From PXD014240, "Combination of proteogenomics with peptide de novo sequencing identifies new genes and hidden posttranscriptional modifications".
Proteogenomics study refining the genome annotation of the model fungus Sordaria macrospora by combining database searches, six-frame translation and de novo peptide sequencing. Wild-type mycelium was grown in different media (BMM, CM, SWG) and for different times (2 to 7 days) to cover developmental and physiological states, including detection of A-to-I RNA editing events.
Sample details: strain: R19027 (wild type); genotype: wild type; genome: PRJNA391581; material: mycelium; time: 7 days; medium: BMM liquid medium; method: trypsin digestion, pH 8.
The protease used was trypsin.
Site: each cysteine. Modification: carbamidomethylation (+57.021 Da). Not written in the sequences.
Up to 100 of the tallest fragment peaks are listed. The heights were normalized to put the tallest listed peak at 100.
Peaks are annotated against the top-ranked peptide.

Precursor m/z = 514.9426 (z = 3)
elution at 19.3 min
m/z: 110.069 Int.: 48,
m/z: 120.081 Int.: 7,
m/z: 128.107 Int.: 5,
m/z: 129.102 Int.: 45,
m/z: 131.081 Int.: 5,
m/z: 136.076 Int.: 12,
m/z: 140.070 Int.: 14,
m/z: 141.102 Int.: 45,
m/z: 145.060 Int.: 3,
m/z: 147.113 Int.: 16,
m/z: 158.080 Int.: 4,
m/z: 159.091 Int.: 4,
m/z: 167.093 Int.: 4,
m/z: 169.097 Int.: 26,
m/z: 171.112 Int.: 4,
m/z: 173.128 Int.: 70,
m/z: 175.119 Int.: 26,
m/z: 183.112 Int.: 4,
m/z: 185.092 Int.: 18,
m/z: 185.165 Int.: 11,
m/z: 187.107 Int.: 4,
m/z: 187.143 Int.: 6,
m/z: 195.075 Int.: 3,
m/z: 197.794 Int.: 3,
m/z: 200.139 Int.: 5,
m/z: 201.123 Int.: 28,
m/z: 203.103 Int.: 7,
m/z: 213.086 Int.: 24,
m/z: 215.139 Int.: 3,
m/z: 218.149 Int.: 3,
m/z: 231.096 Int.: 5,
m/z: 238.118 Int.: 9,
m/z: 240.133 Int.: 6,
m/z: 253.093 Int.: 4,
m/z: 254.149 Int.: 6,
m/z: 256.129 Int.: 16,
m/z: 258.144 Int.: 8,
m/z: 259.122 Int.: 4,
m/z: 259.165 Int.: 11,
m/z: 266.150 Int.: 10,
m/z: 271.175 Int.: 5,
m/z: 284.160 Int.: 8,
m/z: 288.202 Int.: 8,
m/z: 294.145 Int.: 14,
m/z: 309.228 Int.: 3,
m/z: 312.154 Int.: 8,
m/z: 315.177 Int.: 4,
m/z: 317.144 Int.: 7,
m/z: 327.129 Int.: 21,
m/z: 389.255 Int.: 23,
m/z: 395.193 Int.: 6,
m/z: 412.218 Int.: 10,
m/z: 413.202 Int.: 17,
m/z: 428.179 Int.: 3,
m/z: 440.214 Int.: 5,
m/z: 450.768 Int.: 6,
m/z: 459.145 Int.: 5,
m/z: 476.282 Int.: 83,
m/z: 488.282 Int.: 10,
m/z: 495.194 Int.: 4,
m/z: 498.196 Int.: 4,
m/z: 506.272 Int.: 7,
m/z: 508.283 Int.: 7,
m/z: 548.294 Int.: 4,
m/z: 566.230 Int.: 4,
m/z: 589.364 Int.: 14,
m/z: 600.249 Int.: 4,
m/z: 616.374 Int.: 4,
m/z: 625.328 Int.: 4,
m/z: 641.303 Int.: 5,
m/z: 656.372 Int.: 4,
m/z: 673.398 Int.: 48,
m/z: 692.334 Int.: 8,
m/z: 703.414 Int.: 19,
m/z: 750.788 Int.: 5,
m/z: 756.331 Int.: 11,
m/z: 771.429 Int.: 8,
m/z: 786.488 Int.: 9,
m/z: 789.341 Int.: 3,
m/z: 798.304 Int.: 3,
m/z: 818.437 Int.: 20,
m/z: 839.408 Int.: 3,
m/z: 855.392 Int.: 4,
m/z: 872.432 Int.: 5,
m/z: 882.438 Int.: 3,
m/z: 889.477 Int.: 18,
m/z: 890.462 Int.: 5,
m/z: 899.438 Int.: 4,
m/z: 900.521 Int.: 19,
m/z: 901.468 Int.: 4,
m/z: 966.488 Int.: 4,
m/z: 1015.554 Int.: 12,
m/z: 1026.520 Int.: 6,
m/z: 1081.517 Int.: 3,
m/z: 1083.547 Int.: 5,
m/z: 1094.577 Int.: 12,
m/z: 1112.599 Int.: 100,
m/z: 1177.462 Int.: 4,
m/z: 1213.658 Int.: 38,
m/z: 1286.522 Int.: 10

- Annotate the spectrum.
  147.113: y1 +K, 488.282: y4 +VNQ, 616.374: y5 +K, 673.398: y6 +G, 786.488: y7 +I, 900.521: y8 +N, 450.768: y8^2+, 1015.554: y9 +D, 508.283: y9^2+, 1112.599: y10 +P, 1213.658: y11 +T, 231.096: b2 +ET, 129.102: y1-H2O, 258.144: y2-NH3, 656.372: y6-NH3, 1094.577: y10-H2O, 548.294: y10-NH3^2+, 213.086: b2-H2O, 312.154: b3-H2O, 413.202: b4-H2O, 203.103: a2, 327.129: int(PDN), 428.179: int(TPDN), 440.214: int(PDNI), 625.328: int(PDNIGK)

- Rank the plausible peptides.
  - ETVTPDNIGKVNQK: 0.99

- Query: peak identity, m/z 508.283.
  m/z 508.283 represents y9^2+, namely the last 9 residues (DNIGKVNQK), charge 2+.

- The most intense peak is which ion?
  The ion y10 gives the peak at m/z 1112.599; it corresponds to the last 10 residues (PDNIGKVNQK), charge 1+.

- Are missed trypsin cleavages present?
  Yes; the enzyme missed 1, after K10.

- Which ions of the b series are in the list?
  b2.